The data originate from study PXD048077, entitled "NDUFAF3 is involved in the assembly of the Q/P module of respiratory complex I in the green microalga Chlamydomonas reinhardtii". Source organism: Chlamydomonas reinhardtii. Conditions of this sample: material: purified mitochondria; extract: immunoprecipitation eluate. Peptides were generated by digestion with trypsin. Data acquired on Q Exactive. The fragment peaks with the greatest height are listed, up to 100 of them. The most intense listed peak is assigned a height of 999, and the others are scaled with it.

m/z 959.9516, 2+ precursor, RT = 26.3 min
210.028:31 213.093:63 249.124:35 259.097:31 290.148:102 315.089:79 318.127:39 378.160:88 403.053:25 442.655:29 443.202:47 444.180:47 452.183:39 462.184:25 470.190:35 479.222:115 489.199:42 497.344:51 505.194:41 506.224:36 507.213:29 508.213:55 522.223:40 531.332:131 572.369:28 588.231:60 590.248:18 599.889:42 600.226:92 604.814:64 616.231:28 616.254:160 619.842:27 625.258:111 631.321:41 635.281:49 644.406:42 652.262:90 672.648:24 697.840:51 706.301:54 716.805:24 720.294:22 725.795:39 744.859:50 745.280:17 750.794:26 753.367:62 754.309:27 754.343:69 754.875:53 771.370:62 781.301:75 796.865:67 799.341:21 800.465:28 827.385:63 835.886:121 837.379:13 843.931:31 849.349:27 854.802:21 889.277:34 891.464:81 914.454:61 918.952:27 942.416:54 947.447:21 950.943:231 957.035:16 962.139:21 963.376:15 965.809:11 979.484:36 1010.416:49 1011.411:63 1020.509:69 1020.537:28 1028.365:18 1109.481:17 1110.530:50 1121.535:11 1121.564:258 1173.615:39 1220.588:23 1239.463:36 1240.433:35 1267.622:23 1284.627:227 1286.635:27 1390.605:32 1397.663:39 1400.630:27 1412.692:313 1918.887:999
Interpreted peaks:
1918.887 → prec
1412.692 → y11
1121.564 → y9
950.943 → prec-H2O²⁺
1284.627 → y10
531.332 → y4
835.886 → y13²⁺
290.148 → y2
378.160 → b3
891.464 → y7
781.301 → b6-NH3
1020.509 → y8
827.385 → y13-NH3²⁺
1011.411 → b8-NH3
771.370 → y12²⁺
697.840 → y11-H2O²⁺
1010.416 → b8-H2O
489.199 → b4-H2O
644.406 → y5
522.223 → internal EQYT
249.124 → b2
507.213 → b4
1267.622 → y10-NH3
Peptide: TFEEQYTESC(+57.02)IIKDR
Estimated probability: 99%
Could also be: -
PTMs: carbamidomethylation on C10
Chemical formula: C82H127N21O30S
Intensity explained: 52%
Backbone bonds with an ion: 10 of 14
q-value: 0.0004
Protein: Mitochondrial NADH:ubiquinone oxidoreductase 32 kDa subunit (Gclp1, Q6S7R7)
Taxon: Chlamydomonas reinhardtii
Observed mass: 1917.889 Da